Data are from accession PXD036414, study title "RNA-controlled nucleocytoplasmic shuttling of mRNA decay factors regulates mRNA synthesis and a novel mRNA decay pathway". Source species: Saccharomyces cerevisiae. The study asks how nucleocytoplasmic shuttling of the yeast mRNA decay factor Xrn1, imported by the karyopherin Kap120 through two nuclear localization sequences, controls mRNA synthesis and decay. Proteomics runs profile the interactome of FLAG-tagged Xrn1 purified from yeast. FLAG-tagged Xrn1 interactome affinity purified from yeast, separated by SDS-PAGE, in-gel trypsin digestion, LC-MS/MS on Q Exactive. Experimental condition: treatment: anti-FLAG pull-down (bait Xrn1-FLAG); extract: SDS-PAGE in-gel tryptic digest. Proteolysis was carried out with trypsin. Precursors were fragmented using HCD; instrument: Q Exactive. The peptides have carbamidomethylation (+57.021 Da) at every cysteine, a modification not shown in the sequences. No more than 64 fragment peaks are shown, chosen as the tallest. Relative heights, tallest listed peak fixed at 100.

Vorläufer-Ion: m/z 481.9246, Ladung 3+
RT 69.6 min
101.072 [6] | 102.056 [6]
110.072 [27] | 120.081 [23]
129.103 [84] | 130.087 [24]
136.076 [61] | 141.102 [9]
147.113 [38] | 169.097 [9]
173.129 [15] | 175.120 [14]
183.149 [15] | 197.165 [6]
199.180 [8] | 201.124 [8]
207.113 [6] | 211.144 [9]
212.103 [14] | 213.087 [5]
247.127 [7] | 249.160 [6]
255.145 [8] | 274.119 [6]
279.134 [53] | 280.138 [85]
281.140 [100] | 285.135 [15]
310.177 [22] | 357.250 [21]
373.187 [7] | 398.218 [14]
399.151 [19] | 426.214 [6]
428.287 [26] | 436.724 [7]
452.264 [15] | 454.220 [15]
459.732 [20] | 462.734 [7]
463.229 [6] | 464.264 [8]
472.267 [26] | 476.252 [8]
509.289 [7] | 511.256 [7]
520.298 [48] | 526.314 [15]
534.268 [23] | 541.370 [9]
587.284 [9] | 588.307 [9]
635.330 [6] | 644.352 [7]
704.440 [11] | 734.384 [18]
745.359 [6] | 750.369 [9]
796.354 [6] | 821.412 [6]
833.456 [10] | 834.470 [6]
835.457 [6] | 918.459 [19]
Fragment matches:
- y1+, 147.113
- y2+, 310.177
- y6+, 750.369
- y7+, 821.412
- y8+, 918.459
- y8++, 459.732
- b4+, 526.314
- b8++, 462.734
- b9++, 511.256
- y1-H2O+, 129.103
- y1-NH3+, 130.087
- b4-NH3+, 509.289
- b4-NH3++, 255.145
- b8-NH3++, 454.220
- precursor-NH3+++, 476.252
- int. IFH, 398.218
- int. PADD, 399.151
- imm H, 110.072
- imm F, 120.081
- imm Y, 136.076
Plausible peptides:
  KIFHPADDPLYK - 99%
Mods: none | Elemental formula: C69H102N16O18 | Intensity explained: 38% | Backbone bonds with an ion: 7 of 11 | Protein's organism: Saccharomyces cerevisiae | Precursor neutral mass: 1442.752 Da
Probably co-isolated: QEYIAPIK/2 at m/z 481.27, with y3+ 357.250, y4+ 428.287, y5+ 541.370, y6+ 704.440